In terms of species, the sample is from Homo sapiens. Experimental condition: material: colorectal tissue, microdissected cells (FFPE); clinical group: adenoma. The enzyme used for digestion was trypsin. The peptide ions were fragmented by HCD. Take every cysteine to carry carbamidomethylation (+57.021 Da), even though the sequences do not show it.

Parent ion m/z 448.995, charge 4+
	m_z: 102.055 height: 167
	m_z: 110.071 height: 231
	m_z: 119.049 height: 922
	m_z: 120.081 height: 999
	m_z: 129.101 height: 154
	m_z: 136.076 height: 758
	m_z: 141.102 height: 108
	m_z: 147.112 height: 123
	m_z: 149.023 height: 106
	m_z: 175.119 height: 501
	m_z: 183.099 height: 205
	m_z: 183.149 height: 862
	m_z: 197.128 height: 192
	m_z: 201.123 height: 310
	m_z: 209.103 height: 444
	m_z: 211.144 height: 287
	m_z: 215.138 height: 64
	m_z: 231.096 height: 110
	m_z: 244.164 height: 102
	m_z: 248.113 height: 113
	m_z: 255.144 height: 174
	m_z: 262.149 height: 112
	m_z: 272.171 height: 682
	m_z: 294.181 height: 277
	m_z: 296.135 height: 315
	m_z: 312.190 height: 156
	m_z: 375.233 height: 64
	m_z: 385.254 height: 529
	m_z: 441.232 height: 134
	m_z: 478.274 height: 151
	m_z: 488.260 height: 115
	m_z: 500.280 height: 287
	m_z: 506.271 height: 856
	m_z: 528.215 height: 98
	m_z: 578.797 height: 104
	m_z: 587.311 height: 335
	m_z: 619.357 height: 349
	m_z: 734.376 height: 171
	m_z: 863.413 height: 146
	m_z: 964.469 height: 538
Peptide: HASPILPITEFSDIPR, 99%
Monoisotopic mass: 1791.9519 Da; Share of listed intensity explained: 73%; Bonds covered: 11 of 15; Source protein: Lamina-associated polypeptide 2, isoforms beta/gamma (TMPO, P42167); Taxon: Homo sapiens; Precursor neutral mass: 1791.951 Da; Order not fixed by the main ion series: H1-A2, P4-I5, P7-I8, T9-E10
Labelled peaks: imm. E 102.055, imm. H 110.071, imm. F 120.081, y1 175.119, int. PI-CO 183.149, int. IT-H2O 197.128, b2 209.103, int. PI 211.144, int. IT 215.138, int. TE 231.096, y2-NH3 255.144, y2 272.171, int. PIT-H2O 294.181, b3 296.135, int. PIT 312.190, y3 385.254, int. PITE 441.232, a5 478.274, b5-H2O 488.260, y4 500.280, b5 506.271, y10-H2O^2 578.797, y5 587.311, b6 619.357, y6 734.376, y8 964.469